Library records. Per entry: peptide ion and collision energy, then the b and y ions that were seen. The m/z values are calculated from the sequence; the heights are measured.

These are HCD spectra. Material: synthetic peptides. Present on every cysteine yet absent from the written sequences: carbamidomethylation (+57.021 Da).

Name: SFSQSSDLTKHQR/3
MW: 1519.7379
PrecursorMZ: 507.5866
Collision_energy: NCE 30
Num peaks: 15
175.119 14 y1+
235.108 19 b2+
303.178 6 y2+
322.140 3 b3+
391.735 6 y6++
440.236 16 y3+
492.765 8 y8++
536.281 28 y9++
568.331 3 y4+
600.310 10 y10++
643.826 100 y11++
669.379 6 y5+
717.360 5 y12++
782.463 6 y6+
1071.554 11 y9+

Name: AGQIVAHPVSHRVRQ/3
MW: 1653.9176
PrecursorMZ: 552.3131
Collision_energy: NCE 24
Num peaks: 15
129.066 5 b2+
147.076 2 y1+
257.124 33 b3+
370.208 15 b4+
391.723 1 y6++
469.277 8 b5+
489.783 15 y8++
540.314 5 b6+
558.313 38 y9++
593.831 69 y10++
643.365 100 y11++
677.373 5 b7+
699.907 55 y12++
763.937 3 y13++
792.448 2 y14++

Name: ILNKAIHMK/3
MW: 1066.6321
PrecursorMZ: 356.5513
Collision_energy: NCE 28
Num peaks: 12
147.113 100 y1+
227.175 13 b2+
278.153 28 y2+
341.218 16 b3+
364.218 16 y6++
415.212 35 y3+
421.239 59 y7++
477.781 53 y8++
528.296 28 y4+
599.333 64 y5+
727.428 37 y6+
841.471 12 y7+